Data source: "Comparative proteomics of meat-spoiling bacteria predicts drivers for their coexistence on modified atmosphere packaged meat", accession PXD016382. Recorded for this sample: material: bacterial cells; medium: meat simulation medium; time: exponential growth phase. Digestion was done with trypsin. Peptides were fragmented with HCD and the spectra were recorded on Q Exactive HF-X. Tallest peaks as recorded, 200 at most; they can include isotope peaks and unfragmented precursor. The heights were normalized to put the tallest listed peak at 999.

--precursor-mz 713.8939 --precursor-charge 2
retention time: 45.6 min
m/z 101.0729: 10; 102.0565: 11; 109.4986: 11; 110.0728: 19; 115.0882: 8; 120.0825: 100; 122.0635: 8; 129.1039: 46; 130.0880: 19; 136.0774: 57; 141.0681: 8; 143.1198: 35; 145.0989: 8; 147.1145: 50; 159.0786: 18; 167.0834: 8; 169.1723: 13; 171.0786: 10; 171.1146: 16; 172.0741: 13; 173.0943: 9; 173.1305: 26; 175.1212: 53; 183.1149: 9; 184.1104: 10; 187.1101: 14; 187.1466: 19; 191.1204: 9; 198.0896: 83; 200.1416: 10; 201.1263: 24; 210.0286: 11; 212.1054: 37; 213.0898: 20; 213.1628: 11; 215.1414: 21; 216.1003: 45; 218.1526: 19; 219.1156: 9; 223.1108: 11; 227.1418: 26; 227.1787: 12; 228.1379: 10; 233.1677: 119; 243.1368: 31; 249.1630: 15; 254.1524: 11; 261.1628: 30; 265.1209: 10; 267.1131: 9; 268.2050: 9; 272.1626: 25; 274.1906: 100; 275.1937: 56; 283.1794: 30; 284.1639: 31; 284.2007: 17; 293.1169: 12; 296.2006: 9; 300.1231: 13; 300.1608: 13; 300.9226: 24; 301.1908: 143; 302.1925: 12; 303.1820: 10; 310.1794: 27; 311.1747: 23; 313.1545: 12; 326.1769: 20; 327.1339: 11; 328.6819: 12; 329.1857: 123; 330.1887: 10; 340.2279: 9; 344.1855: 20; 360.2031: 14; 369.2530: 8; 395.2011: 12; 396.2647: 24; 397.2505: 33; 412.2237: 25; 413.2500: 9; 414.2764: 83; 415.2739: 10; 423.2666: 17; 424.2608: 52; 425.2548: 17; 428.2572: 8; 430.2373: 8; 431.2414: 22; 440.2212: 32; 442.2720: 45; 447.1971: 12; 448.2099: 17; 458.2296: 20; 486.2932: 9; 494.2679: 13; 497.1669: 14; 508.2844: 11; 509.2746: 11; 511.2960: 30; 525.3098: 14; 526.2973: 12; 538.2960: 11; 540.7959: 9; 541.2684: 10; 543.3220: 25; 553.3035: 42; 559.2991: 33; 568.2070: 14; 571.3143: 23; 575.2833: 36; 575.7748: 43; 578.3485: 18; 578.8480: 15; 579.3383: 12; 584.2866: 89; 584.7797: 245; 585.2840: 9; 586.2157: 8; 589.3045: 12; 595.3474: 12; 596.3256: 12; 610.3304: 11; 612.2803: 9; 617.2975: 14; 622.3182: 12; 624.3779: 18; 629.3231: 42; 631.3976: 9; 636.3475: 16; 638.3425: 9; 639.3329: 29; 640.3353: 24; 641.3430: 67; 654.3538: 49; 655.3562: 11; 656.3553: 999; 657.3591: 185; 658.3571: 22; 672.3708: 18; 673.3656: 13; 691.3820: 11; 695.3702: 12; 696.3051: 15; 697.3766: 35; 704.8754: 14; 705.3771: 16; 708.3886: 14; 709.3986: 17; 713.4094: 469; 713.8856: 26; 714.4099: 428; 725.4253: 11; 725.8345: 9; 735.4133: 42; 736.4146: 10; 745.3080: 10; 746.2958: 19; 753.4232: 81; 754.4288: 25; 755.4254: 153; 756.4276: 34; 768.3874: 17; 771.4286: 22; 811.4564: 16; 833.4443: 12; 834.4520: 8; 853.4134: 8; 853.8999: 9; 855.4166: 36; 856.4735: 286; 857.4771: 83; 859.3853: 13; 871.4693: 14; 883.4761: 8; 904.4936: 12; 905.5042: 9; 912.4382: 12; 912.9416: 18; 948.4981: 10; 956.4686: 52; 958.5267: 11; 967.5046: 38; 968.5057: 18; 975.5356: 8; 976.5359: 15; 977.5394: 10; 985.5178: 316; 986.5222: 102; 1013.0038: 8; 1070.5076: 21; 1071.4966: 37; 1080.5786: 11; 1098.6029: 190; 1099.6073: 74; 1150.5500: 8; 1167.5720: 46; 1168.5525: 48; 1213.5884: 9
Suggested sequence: GTGLLETVPGAAGGAR
Est. probability: 99%
Mods: none
Chemical formula: C60H103N19O21
Calculated monoisotopic mass: 1425.7576 Da
Intensity explained: 50%
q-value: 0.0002
Assignments: 102.06 [imm. E], 141.07 [b2-H2O+], 143.12 [int(GL-CO)], 159.08 [b2+], 171.11 [int(GL)], 173.13 [int(TV-CO)], 175.12 [y1+], 183.11 [int(TV-H2O)], 198.09 [b3-H2O+], 201.13 [int(TV)], 215.14 [int(LE-CO)], 216.10 [b3+], 227.18 [int(LL)], 243.14 [int(LE)], 254.15 [int(VPG)], 272.16 [int(TGL)], 284.20 [int(GLL)], 301.19 [a4+], 302.19 [a4+ iso1], 303.18 [y3+], 311.17 [b4-H2O+], 326.18 [int(LET-H2O)], 328.68 [y8++], 329.19 [b4+], 330.19 [b4+ iso1], 344.19 [int(LET)], 360.20 [y4+], 414.28 [a5+], 424.26 [b5-H2O+], 431.24 [y5+], 442.27 [b5+], 540.80 [y12-H2O++], 543.32 [a6+], 553.30 [b6-H2O+], 559.30 [y7+], 571.31 [b6+], 639.33 [y8-NH3+], 640.34 [y8-NH3+ iso1], 654.35 [b7-H2O+], 655.36 [b7-H2O+ iso1], 656.36 [y8+], 657.36 [y8+ iso1], 658.36 [y8+ iso2], 672.37 [b7+], 705.38 [precursor-NH3++], 753.42 [b8-H2O+], 754.43 [b8-H2O+ iso1], 755.43 [y9+], 756.43 [y9+ iso1], 771.43 [b8+], 856.47 [y10+], 857.48 [y10+ iso1], 967.50 [y11-H2O+], 968.51 [y11-H2O+ iso1], 985.52 [y11+], 986.52 [y11+ iso1], 1098.60 [y12+], 1099.61 [y12+ iso1]
Probable co-eluting peptide: FLPNTSTEDIYK, 2+, precursor 714.36. Ions: 147.11 [y1+], 261.16 [b2+], 310.18 [y2+], 423.27 [y3+], 538.30 [y4+], 768.39 [y6+], 855.42 [y7+], 956.47 [y8+], 1070.51 [y9+], 1167.57 [y10+]